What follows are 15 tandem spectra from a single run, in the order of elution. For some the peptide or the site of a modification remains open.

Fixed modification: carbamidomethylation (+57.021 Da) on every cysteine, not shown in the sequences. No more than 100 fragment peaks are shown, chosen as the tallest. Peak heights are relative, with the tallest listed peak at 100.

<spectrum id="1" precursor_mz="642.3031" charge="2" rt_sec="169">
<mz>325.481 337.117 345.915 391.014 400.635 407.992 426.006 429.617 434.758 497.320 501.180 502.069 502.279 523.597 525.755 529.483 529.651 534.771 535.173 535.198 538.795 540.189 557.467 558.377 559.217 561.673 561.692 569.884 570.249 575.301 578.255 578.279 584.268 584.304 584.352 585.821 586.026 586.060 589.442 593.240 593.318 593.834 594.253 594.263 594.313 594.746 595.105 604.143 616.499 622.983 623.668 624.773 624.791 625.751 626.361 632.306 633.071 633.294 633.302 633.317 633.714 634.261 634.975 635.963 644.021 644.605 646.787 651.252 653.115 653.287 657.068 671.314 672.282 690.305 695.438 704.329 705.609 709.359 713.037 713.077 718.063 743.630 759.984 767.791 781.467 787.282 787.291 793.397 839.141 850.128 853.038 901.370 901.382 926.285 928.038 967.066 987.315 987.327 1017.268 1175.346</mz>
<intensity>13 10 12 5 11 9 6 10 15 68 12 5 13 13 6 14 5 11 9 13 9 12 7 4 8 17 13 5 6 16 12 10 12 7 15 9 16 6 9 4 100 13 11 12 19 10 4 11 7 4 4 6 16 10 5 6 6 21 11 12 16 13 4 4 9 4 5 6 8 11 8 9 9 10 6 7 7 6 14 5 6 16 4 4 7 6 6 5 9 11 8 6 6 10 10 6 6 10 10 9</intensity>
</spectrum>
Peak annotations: y4 at 497.320, y5 at 584.352, b7 at 787.291, y7-H3PO4 at 781.467, y8-H3PO4²⁺ at 434.758, y9-NH3²⁺ at 525.755, parent-H3PO4²⁺ at 593.318, parent-H2O²⁺ at 633.294
Candidate peptides:
- ESTSS[+79.9663]KSPPRK, probability 55%
- ESTS[+79.9663]SKSPPRK, probability 20%
- ES[+79.9663]TSSKSPPRK, probability 5%
The fragments leave the site open.

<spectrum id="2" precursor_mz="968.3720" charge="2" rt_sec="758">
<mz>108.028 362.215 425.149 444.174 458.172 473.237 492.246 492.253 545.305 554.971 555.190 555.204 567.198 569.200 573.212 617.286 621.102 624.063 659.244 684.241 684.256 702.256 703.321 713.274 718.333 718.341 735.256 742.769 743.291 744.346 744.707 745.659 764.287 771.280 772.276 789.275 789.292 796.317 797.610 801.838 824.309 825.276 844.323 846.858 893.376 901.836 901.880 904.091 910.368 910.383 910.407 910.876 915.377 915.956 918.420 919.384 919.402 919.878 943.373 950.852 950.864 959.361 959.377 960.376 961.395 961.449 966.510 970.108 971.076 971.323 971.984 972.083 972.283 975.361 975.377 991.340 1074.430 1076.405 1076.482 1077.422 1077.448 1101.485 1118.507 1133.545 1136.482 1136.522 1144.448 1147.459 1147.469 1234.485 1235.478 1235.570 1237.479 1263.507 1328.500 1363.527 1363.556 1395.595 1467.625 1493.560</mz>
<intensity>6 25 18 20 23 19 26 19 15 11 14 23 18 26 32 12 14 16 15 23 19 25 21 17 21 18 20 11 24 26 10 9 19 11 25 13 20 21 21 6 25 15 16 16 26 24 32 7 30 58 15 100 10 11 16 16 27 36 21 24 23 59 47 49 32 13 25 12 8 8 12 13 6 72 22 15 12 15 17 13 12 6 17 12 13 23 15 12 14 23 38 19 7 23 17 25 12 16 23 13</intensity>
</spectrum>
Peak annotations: y8 at 975.361, y10 at 1147.459, y11 at 1234.485, y12 at 1363.527, b5 at 444.174, b6 at 573.212, b7 at 702.256, b8 at 789.292, b11 at 1076.405, y3-NH3 at 425.149, y4-H3PO4 at 473.237, b6-H2O at 555.204, b7-H2O at 684.241, b8-H2O at 771.280, b10-H2O at 943.373, parent-H3PO4²⁺ at 919.384, parent-H2O²⁺ at 959.361
Candidate peptides:
- EGGEAEESATDTTSET[+79.9663]NK, probability 45%
- EGGEAEESATDTTS[+79.9663]ETNK, probability 30%
- EGGEAEESATDTT[+79.9663]SETNK, probability 10%
The fragments leave the site open.

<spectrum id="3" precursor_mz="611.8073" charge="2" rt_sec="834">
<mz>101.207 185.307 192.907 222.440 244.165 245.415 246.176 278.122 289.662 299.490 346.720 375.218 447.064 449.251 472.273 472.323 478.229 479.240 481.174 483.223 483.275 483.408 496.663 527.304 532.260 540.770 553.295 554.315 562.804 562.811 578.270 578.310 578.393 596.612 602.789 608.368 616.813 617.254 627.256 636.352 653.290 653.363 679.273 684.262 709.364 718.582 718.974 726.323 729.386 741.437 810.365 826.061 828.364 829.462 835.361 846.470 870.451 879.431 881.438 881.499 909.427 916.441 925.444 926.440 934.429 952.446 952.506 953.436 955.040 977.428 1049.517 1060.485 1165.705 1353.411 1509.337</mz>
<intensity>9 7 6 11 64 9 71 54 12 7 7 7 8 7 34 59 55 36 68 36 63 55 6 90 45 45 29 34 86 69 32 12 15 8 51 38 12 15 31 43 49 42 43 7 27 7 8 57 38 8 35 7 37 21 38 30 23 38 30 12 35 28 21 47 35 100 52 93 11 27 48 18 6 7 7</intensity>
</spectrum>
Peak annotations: y2 at 246.176, y3 at 375.218, y4 at 472.273, y5 at 653.290, y8 at 952.446, y9²⁺ at 540.770, b9 at 977.428, y8-H2O at 934.429, y9-NH3²⁺ at 532.260, y10-H3PO4²⁺ at 527.304, b6-NH3 at 553.295, b7-H3PO4 at 653.363, parent-H3PO4²⁺ at 562.811, parent-H2O²⁺ at 602.789
Candidate peptides:
- AAKPTTT[+79.9663]PEVK, probability 70%
- AAKPTT[+79.9663]TPEVK, probability 15%
- AAKPT[+79.9663]TTPEVK, probability 10%
The fragments leave the site open.

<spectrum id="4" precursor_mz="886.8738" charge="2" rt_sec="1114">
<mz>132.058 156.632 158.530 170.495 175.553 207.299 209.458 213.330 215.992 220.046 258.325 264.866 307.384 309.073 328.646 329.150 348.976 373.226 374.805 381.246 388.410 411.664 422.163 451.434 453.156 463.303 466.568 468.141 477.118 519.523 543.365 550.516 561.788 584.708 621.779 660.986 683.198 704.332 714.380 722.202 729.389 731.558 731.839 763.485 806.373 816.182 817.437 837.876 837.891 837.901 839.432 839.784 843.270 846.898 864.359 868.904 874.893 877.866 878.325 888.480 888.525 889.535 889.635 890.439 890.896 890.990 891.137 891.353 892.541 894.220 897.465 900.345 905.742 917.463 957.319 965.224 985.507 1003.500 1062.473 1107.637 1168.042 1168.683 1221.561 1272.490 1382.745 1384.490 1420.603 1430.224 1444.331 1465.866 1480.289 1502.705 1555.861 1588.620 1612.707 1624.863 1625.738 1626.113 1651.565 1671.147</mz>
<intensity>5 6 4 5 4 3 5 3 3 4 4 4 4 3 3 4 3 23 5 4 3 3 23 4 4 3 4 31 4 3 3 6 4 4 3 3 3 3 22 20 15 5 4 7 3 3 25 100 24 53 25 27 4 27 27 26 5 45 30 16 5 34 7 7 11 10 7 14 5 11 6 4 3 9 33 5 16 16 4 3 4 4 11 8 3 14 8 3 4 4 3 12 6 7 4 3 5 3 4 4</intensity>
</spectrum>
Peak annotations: y3 at 373.226, y6 at 729.389, y13 at 1420.603, b4 at 468.141, b9 at 957.319, parent-H3PO4²⁺ at 837.876, parent-H2O²⁺ at 877.866
Candidate peptides:
- KGS[+79.9663]DSDTDASNLETPR, probability 55%
- KGSDS[+79.9663]DTDASNLETPR, probability 20%
- KGSDSDT[+79.9663]DASNLETPR, probability 10%
The fragments leave the site open.

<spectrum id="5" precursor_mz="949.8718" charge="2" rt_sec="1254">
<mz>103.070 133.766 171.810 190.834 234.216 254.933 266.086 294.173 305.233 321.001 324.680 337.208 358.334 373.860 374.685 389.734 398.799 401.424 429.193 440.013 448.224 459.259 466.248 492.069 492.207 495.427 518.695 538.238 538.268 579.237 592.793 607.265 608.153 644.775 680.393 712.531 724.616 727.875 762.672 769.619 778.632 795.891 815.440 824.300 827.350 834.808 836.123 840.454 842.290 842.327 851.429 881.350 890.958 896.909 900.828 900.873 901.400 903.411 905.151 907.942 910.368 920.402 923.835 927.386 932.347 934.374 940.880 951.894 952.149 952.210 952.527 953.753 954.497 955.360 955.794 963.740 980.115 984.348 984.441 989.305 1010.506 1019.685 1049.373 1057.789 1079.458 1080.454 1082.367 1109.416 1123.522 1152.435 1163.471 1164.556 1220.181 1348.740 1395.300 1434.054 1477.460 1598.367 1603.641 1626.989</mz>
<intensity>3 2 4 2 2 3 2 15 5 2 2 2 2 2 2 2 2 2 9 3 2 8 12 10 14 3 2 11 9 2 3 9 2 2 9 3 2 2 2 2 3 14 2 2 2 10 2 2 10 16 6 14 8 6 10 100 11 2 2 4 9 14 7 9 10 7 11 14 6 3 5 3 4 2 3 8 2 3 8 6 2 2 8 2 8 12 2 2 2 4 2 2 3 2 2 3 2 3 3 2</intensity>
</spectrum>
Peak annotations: y4 at 492.207, y9 at 1079.458, y14²⁺ at 881.350, b2 at 294.173, b4 at 538.238, b5-H3PO4 at 607.265, parent-H3PO4²⁺ at 900.873
Candidate peptides:
- HREDS[+79.9663]DVEMVEDDSR, probability 85%

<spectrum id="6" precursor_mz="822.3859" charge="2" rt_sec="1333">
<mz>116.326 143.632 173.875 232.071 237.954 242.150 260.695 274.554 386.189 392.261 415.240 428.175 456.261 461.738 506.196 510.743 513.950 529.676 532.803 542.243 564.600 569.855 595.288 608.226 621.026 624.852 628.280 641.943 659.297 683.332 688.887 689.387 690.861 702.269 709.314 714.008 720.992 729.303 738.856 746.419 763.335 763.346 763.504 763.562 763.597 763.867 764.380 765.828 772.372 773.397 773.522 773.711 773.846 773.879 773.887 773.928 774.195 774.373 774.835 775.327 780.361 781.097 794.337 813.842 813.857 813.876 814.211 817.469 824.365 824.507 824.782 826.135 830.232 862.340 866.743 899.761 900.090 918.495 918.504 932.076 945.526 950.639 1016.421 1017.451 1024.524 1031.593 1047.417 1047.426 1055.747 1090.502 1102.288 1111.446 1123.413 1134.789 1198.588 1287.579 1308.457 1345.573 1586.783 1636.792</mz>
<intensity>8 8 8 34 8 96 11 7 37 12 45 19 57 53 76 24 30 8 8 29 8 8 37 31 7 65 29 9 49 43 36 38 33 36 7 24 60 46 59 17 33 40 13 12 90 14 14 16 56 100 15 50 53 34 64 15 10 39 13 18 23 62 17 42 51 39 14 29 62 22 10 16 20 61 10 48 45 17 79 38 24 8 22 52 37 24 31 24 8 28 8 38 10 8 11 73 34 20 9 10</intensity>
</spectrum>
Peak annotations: y6 at 689.387, y7 at 746.419, y9 at 918.504, y10 at 1031.593, y11 at 1198.588, b4-H2O at 428.175, parent-H3PO4²⁺ at 773.397, parent-NH3²⁺ at 813.876
Candidate peptides:
- STQES[+79.9663]LTAGGTDLKR, probability 60%
- S[+79.9663]TQESLTAGGTDLKR, probability 30%
The fragments leave the site open.

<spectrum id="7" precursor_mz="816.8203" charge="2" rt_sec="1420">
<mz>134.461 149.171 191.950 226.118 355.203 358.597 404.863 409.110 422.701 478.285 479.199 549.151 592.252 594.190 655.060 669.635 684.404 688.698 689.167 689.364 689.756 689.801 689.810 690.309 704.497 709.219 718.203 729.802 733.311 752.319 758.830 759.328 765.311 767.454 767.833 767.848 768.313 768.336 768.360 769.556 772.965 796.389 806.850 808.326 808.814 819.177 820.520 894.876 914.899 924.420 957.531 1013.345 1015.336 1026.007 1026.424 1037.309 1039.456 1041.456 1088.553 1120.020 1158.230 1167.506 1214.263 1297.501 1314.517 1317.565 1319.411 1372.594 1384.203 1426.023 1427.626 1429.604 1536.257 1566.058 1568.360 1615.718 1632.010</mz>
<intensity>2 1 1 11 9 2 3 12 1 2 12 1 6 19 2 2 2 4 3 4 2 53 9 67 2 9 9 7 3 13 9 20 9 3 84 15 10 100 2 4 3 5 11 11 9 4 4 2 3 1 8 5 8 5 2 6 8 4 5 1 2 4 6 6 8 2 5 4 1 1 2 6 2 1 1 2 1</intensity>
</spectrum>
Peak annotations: y9 at 924.420, y10 at 1039.456, y11 at 1167.506, y14²⁺ at 689.810, y15²⁺ at 733.311, b4 at 409.110, b6 at 594.190, b7 at 709.219, parent-H3PO4²⁺ at 767.833, parent-H3PO4²⁺ 13C at 768.336
Candidate peptides:
- S[+79.9663]SPGGQDEGGFMAQGK, probability 60%
- SS[+79.9663]PGGQDEGGFMAQGK, probability 25%
The fragments leave the site open.

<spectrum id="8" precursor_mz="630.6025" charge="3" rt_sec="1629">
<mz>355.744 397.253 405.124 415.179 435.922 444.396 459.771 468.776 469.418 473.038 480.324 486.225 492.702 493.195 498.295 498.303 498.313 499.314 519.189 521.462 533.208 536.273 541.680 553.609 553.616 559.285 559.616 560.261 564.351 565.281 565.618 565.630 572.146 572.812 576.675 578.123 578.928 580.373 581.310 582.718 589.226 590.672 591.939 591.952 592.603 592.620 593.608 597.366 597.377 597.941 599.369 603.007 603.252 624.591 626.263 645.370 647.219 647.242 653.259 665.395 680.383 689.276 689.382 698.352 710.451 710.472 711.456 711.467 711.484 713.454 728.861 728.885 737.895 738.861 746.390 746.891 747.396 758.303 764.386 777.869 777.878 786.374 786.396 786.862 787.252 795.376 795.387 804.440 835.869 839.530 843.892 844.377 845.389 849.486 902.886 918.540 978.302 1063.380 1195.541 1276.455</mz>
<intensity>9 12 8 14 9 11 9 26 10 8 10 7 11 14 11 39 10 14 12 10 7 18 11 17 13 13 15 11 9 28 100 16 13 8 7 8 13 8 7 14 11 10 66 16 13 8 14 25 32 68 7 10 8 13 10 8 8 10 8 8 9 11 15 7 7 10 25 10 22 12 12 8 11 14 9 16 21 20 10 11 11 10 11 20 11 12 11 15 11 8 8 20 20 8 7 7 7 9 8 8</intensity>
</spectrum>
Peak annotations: y3 at 397.253, y4 at 498.303, y5 at 597.377, y6 at 710.451, y8²⁺ at 468.776, y13²⁺ at 786.862, y14²⁺ at 844.377, b4 at 405.124, b7 at 787.252, b10²⁺ at 590.672, b11²⁺ at 647.219, y8-H2O at 918.540, y8-H2O²⁺ at 459.771, y14-H3PO4²⁺ at 795.387, y14-NH3²⁺ at 835.869, b7-H3PO4 at 689.276, b10-H3PO4²⁺ at 541.680, parent-H3PO4³⁺ at 597.941, parent-H2O³⁺ at 624.591
Candidate peptides:
- SDDSKS[+79.9663]SS[+79.9663]PELVTHLK, probability 60%
- SDDSKSS[+79.9663]S[+79.9663]PELVTHLK, probability 30%
- SDDS[+79.9663]KSSS[+79.9663]PELVTHLK, probability 5%
The fragments leave the site open.

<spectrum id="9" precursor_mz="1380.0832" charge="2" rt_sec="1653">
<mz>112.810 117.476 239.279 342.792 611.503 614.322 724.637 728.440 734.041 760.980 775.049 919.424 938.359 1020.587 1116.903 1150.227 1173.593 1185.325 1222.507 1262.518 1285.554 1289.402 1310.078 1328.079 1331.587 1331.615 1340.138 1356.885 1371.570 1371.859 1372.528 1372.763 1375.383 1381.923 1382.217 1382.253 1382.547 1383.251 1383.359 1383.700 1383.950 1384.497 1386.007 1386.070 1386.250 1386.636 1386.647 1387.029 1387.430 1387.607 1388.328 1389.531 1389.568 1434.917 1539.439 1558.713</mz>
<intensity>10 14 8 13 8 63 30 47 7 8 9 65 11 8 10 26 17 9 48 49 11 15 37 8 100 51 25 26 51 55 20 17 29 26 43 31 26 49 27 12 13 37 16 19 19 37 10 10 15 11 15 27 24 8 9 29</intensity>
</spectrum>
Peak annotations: y5 at 614.322, y13 at 1558.713, b8 at 919.424, parent-NH3²⁺ at 1371.570
Candidate peptides:
- SQTTTERDS[+79.9663]DTDVEEEELPVENR, probability 30%
- S[+79.9663]QTTTERDSDTDVEEEELPVENR, probability 25%
The fragments leave the site open.

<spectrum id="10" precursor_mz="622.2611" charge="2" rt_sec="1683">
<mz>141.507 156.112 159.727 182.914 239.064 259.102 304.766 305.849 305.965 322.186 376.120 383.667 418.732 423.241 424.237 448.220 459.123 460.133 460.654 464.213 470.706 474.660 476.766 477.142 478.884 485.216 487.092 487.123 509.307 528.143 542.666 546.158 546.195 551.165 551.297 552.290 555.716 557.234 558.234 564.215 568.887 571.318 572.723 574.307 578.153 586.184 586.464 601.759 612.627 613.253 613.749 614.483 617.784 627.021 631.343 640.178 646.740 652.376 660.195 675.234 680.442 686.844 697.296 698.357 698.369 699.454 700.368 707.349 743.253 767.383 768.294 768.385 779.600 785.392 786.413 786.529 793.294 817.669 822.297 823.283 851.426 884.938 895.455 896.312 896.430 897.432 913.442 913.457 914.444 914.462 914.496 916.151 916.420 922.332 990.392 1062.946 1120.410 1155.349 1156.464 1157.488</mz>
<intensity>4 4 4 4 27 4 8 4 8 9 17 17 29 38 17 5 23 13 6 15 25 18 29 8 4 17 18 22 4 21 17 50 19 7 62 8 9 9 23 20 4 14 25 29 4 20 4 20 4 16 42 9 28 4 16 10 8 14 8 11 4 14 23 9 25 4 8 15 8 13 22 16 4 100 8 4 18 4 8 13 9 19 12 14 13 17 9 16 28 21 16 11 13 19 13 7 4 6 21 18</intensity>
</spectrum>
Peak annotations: y2 at 322.186, y3 at 423.241, y4 at 551.297, y5 at 698.357, y6 at 785.392, y7 at 913.457, y8 at 1156.464, b3 at 459.123, b4 at 546.158, b7 at 922.332, y6-H2O at 767.383, y7-H2O at 895.455, y7-NH3 at 896.430, y7-H2O²⁺ at 448.220, b4-H2O at 528.143, parent-H2O²⁺ at 613.253, parent-NH3²⁺ at 613.749, SFQT internal at 464.213
Candidate peptides:
- SY[+79.9663]QSFQTFR, probability 70%
- S[+79.9663]YQSFQTFR, probability 30%
The fragments leave the site open.

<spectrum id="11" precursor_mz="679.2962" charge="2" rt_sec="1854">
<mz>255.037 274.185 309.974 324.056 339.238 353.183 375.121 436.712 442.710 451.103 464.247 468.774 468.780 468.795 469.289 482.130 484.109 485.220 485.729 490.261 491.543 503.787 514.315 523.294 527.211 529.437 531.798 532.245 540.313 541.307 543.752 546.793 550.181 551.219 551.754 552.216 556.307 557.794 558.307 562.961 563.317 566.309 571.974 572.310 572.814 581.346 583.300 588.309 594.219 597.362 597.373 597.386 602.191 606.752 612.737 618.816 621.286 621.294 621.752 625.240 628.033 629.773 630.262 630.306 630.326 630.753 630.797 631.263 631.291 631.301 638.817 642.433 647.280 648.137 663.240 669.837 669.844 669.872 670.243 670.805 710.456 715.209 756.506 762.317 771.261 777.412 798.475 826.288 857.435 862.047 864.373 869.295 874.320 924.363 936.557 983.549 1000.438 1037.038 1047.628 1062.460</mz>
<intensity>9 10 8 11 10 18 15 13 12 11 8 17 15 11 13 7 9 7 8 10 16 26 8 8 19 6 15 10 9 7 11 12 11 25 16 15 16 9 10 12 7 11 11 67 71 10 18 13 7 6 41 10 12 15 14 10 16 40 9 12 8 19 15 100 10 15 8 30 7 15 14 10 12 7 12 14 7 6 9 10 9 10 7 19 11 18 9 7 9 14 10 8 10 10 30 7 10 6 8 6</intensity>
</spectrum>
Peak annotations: y5 at 597.373, y6 at 710.456, y8 at 936.557, y8²⁺ at 468.780, b2 at 255.037, b5 at 648.137, b3-H3PO4 at 324.056, b6-H3PO4 at 663.240, b7-H3PO4 at 762.317, parent-H3PO4²⁺ at 630.306
Candidate peptides:
- S[+79.9663]SS[+79.9663]PELVTHLK, probability 50%
- SS[+79.9663]S[+79.9663]PELVTHLK, probability 35%
- S[+79.9663]S[+79.9663]SPELVTHLK, probability 15%
The fragments leave the site open.

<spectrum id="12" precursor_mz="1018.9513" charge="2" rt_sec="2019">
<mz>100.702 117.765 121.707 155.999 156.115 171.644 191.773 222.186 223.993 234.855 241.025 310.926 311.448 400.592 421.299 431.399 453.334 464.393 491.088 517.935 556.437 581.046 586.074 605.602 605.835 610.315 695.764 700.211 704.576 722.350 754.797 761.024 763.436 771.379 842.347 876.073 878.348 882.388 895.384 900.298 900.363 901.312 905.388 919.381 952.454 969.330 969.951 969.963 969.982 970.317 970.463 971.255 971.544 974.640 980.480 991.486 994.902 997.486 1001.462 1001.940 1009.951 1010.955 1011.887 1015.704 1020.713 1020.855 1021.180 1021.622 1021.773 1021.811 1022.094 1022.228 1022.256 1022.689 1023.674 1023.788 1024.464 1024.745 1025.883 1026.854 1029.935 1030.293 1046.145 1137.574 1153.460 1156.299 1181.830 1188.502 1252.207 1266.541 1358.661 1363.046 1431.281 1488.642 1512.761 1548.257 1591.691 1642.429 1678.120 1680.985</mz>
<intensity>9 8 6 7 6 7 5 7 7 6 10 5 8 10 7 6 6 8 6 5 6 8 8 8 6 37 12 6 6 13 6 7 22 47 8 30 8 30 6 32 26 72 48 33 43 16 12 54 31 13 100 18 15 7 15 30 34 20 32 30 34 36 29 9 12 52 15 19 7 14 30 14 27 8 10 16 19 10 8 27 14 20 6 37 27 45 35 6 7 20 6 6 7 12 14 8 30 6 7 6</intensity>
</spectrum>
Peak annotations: y6 at 771.379, y10 at 1137.574, b8 at 900.298, b11 at 1153.460, b12 at 1266.541, parent-H3PO4²⁺ at 969.963, parent-H2O²⁺ at 1009.951, parent-H3PO4²⁺ 13C at 970.463
Candidate peptides:
- RSDS[+79.9663]ASSEPVGIYQGFEK, probability 20%
- RSDSAS[+79.9663]SEPVGIYQGFEK, probability 20%
- RSDSASS[+79.9663]EPVGIYQGFEK, probability 10%
- RS[+79.9663]DSASSEPVGIYQGFEK, probability 10%
The fragments leave the site open.

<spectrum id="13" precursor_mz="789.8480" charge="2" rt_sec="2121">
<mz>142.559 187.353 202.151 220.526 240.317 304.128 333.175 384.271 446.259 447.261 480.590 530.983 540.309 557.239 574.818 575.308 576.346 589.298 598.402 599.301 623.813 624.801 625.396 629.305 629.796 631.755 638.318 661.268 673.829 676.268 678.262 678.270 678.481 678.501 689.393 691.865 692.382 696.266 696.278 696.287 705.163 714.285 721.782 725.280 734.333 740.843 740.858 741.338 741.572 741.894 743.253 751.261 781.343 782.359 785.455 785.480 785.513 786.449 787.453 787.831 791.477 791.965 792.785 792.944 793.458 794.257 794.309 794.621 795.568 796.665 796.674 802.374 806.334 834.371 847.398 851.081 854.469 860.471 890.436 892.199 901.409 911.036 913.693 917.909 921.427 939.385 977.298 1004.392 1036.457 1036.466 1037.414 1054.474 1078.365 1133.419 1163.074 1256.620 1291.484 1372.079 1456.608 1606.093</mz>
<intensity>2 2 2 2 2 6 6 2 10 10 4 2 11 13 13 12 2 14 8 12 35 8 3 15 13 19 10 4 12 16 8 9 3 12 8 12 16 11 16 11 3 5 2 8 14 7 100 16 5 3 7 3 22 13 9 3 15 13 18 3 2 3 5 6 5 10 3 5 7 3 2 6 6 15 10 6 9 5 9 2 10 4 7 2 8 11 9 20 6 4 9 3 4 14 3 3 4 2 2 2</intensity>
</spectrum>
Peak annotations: y3 at 333.175, y4 at 446.259, y5 at 575.308, y7 at 785.455, y10²⁺ at 589.298, b6 at 794.257, b8 at 1004.392, b9 at 1133.419, y8-H3PO4 at 854.469, y10-H3PO4²⁺ at 540.309, y11-H3PO4²⁺ at 623.813, b3-H3PO4 at 304.128, b6-H3PO4 at 696.278, parent-H3PO4²⁺ at 740.858, parent-NH3²⁺ at 781.343
Candidate peptides:
- SFS[+79.9663]PKS[+79.9663]PLELGEK, probability 95%

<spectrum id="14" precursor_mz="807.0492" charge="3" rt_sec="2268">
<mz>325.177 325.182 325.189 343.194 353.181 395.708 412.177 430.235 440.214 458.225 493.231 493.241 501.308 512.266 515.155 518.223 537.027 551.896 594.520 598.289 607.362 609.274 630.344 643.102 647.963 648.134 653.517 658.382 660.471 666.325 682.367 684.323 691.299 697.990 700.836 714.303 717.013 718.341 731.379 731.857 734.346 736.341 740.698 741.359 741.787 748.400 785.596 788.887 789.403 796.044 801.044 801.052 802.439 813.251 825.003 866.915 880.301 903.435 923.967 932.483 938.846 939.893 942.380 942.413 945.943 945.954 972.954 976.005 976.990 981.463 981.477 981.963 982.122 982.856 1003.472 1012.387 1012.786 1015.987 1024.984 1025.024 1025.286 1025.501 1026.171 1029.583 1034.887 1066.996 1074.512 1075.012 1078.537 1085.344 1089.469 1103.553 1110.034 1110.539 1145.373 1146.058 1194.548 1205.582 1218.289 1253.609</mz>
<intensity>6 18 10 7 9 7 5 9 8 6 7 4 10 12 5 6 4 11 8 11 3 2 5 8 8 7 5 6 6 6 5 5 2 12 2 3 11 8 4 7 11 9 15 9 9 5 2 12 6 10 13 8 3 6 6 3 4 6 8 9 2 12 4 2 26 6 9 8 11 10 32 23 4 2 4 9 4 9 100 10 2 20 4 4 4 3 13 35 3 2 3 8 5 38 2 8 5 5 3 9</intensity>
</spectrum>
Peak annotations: y6 at 630.344, y17²⁺ at 945.943, y18²⁺ at 981.463, y19²⁺ at 1024.984, y20²⁺ at 1074.512, y21²⁺ at 1110.034, b5 at 458.225, y18-H3PO4²⁺ at 932.483, y18-NH3²⁺ at 972.954, b4-H2O at 353.181, b5-H2O at 440.214, b7-H2O at 598.289, parent-H2O³⁺ at 801.044, y18²⁺ 13C at 981.963
Candidate peptides:
- EAAVSASDILQESAIHS[+79.9663]PGTVEK, probability 75%
- EAAVSASDILQES[+79.9663]AIHSPGTVEK, probability 15%
The fragments leave the site open.

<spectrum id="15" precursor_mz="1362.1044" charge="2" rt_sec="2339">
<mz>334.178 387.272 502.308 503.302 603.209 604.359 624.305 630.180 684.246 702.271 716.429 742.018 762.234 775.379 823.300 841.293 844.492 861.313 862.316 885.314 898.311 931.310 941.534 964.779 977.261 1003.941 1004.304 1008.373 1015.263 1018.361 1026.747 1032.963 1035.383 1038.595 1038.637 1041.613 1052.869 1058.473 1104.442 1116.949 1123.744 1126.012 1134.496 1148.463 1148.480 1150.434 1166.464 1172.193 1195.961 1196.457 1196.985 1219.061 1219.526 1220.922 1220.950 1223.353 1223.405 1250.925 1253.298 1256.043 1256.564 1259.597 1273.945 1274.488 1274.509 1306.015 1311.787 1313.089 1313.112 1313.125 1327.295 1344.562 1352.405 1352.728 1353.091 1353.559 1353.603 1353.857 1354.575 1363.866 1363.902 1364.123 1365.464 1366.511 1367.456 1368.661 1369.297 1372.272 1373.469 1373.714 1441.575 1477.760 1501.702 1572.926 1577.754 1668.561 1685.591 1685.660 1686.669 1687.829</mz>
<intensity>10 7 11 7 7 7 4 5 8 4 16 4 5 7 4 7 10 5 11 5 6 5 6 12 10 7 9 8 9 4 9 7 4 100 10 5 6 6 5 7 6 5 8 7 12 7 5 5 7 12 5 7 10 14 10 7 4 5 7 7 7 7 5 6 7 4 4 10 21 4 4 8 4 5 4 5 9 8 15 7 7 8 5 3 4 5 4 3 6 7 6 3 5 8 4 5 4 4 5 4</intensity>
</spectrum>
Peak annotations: y3 at 387.272, y4 at 502.308, y6 at 716.429, y7 at 844.492, y8 at 941.534, y9 at 1038.595, b7 at 861.313, b9 at 1035.383, b10 at 1148.463, b15 at 1685.591, y13-NH3 at 1501.702, y14-H3PO4 at 1477.760, b6-NH3 at 684.246, b8-NH3 at 931.310, b9-NH3 at 1018.361, b12-H3PO4 at 1274.488, b15-NH3 at 1668.561, parent-H3PO4²⁺ at 1313.112, parent-H2O²⁺ at 1353.091, parent-NH3²⁺ at 1353.603
Candidate peptides:
- VDENENCSSLGS[+79.9663]PSEPPQTLDLVR, probability 75%
- VDENENCSSLGSPS[+79.9663]EPPQTLDLVR, probability 15%
The fragments leave the site open.

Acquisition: The specimen is from Homo sapiens. Sample details: strain: HEK293T; material: cell lysate; extract: TiO2 phosphopeptide enrichment. Protease for the digest: trypsin.